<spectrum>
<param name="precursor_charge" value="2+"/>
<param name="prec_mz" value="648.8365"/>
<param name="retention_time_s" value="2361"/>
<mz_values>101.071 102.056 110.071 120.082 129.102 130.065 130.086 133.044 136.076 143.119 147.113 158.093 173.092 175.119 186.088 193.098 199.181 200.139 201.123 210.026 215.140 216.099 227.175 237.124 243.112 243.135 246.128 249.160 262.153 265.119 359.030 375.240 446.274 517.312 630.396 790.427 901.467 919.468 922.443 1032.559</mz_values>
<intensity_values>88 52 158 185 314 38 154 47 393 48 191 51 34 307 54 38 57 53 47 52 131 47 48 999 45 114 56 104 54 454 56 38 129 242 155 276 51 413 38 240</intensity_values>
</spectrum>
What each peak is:
- y1, 175.119
- y2, 262.153
- y3, 375.240
- y4, 446.274
- y5, 517.312
- y6, 630.396
- y7, 790.427
- y8, 919.468
- y9, 1032.559
- b2, 265.119
- b8, 922.443
- y1-NH3, 158.093
- y8-H2O, 901.467
- a2, 237.124
- int(IS), 201.123
- int(IQ[+0.9840]-CO), 215.140
- int(IQ[+0.9840]), 243.135
- imm. C(cam), 133.044
- imm. Y, 136.076
Suggested sequence: TYIQ[+0.9840]C[+57.0215]IAAISR (99%)
Elemental formula: C56H93N15O18S; Explained intensity: 69%; Bond coverage: 9 of 10; Taxon: Homo sapiens; Observed mass: 1295.658 Da; Order not shown by the fragments: T1-Y2

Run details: This sample is of Homo sapiens origin. Sample conditions: material: ejaculated spermatozoa. The digest was prepared with trypsin. Fragmentation method: HCD.